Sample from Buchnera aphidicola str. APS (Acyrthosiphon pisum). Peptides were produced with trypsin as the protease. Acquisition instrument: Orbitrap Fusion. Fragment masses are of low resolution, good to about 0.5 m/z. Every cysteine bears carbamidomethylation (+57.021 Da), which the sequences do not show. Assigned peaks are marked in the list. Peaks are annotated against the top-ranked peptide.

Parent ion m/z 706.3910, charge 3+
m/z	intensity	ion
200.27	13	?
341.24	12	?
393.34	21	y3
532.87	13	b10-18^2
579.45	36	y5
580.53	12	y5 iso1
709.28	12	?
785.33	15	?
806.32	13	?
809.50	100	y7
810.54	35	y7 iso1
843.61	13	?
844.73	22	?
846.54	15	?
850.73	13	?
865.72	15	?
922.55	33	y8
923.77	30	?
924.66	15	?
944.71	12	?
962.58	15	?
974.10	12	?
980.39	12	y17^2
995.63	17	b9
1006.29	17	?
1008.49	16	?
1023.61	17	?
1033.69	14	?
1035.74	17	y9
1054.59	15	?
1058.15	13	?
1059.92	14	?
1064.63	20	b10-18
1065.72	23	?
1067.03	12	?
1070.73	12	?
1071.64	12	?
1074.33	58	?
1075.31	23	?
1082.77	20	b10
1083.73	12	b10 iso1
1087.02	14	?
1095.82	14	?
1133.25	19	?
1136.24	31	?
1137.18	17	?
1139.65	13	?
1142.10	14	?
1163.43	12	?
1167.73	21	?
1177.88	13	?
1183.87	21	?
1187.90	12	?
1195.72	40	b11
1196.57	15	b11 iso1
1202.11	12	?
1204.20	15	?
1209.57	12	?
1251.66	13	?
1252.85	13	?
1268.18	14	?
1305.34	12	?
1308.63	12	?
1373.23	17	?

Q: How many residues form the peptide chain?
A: Number of residues: 19.

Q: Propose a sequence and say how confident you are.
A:
1) SALDLREPLSLITESVFAR (near certain, 99%)

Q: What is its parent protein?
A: 6-phosphogluconate dehydrogenase, decarboxylating (gnd, P57208), residues 268 to 286.

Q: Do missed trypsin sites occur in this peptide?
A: 1 (after R6).

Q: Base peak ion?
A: m/z 809.50 represents y7, namely the last 7 residues (TESVFAR), charge 1+.

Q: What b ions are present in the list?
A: b9, b10 and b11.